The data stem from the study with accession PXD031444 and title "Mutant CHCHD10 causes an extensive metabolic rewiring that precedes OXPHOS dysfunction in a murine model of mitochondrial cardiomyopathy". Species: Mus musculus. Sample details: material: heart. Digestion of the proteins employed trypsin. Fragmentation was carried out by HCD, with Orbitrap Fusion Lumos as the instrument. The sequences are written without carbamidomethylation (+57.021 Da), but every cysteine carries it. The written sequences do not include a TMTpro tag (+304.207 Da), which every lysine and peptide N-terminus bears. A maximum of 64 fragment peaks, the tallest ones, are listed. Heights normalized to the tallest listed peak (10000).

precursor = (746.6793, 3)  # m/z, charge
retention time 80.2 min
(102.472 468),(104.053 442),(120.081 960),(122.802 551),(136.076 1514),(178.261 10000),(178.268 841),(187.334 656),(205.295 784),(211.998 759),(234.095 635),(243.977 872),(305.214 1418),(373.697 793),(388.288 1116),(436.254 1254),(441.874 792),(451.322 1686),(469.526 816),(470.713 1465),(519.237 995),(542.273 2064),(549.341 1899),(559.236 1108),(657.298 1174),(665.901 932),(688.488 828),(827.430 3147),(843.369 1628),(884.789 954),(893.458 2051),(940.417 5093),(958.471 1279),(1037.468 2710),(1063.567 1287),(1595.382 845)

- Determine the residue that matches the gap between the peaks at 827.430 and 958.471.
  The two peaks differ by 131.041; this matches methionine (M), residue mass 131.040.

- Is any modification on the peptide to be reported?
  No, nothing to report.

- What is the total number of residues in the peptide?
  A total of 16 residues.

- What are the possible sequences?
  MLYDMENPPADDYFGR
Estimated probability: 99%
Not ruled out: n/a

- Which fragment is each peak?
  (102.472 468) [n/a],(104.053 442) [immonium M],(120.081 960) [immonium F],(122.802 551) [n/a],(136.076 1514) [immonium Y],(178.261 10000) [n/a],(178.268 841) [n/a],(187.334 656) [n/a],(205.295 784) [n/a],(211.998 759) [n/a],(234.095 635) [n/a],(243.977 872) [n/a],(305.214 1418) [tag ion],(373.697 793) [n/a],(388.288 1116) [n/a],(436.254 1254) [b1+],(441.874 792) [n/a],(451.322 1686) [n/a],(469.526 816) [n/a],(470.713 1465) [y8++],(519.237 995) [y9++],(542.273 2064) [y4+],(549.341 1899) [b2+],(559.236 1108) [n/a],(657.298 1174) [y5+],(665.901 932) [n/a],(688.488 828) [n/a],(827.430 3147) [b4+],(843.369 1628) [y7+],(884.789 954) [n/a],(893.458 2051) [n/a],(940.417 5093) [y8+],(958.471 1279) [b5+],(1037.468 2710) [y9+],(1063.567 1287) [n/a],(1595.382 845) [n/a]

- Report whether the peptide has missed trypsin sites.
  Zero.

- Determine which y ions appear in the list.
  y4, y5, y7, y8 and y9.

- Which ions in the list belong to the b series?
  b1, b2, b4 and b5.

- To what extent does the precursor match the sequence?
  We calculate m/z 746.6771, so the error is +3.0 ppm.